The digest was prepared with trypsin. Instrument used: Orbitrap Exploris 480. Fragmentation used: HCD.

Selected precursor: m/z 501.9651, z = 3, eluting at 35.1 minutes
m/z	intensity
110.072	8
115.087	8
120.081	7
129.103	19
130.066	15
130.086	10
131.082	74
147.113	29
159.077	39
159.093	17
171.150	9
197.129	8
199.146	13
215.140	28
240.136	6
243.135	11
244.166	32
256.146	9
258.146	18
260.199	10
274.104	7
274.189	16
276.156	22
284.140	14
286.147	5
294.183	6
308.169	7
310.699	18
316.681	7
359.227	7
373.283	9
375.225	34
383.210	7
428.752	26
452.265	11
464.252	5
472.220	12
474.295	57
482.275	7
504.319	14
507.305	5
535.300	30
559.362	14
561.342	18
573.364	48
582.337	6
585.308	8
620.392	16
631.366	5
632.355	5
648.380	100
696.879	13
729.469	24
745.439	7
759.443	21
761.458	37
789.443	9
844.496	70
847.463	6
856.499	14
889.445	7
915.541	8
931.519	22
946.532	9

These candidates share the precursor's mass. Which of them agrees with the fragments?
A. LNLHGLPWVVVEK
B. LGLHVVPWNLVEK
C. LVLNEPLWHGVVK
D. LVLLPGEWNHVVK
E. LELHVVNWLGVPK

Best fit: A
b and y ions matched in the spectrum: 13 for A, 3 for B, 1 for C, 1 for D and 4 for E.

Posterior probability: 99%
Annotation: y1 (147.113), y2 (276.156), y3 (375.225), y4 (474.295), y5 (573.364), y6 (759.443), y7 (856.499), y7 2+ (428.752), y10 2+ (582.337), b5 (535.300), b6 (648.380), b7 (745.439), b8 (931.519), y1-H2O (129.103), y1-NH3 (130.086), y2-H2O (258.146), a5 (507.305), a6 (620.392), int VV-CO (171.150), int VV (199.146), int PW-CO (256.146), int PW (284.140), int PWV (383.210), int PWVV (482.275), immonium H (110.072), immonium W (159.093)